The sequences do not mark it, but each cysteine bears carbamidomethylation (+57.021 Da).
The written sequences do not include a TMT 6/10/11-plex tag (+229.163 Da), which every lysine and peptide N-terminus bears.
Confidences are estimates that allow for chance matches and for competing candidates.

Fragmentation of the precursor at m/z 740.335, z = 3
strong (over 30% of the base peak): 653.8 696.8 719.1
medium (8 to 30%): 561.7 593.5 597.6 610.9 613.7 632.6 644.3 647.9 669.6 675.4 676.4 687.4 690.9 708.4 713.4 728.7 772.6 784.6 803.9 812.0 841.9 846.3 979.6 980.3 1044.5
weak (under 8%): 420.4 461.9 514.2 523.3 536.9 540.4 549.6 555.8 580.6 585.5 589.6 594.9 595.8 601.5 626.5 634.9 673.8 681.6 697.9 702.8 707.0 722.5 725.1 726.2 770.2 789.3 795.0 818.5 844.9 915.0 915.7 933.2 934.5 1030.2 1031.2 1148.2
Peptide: VMHPETM[Oxidation]NTSGHDFEEL
Confidence: possible, 55%
Other possibilities: VM[Oxidation]HPETMNTSGHDFEEL - possible, 40%
The fragments leave the site open.
Precursor neutral mass: 2217.983 Da
Assignments (first sequence):
789.3  y6
846.3  y7
812.0  y14^2
593.5  b8^2
644.3  b9^2
687.4  b10^2
784.6  b12^2
841.9  b13^2
561.7  b13^3
610.9  b14^3
980.3  b15^2
653.8  b15^3
1044.5  b16^2
696.8  b16^3

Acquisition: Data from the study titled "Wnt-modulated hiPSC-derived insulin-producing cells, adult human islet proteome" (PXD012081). Derived from Homo sapiens. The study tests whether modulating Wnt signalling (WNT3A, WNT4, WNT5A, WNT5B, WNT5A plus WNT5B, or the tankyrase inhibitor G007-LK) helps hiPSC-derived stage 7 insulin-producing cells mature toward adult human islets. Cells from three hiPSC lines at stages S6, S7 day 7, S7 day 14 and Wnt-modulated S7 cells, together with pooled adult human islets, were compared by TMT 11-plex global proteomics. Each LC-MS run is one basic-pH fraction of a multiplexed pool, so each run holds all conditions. Proteins were proteolysed with trypsin. These are CID spectra acquired on Orbitrap Fusion. Fragment m/z values are accurate only to about 0.5.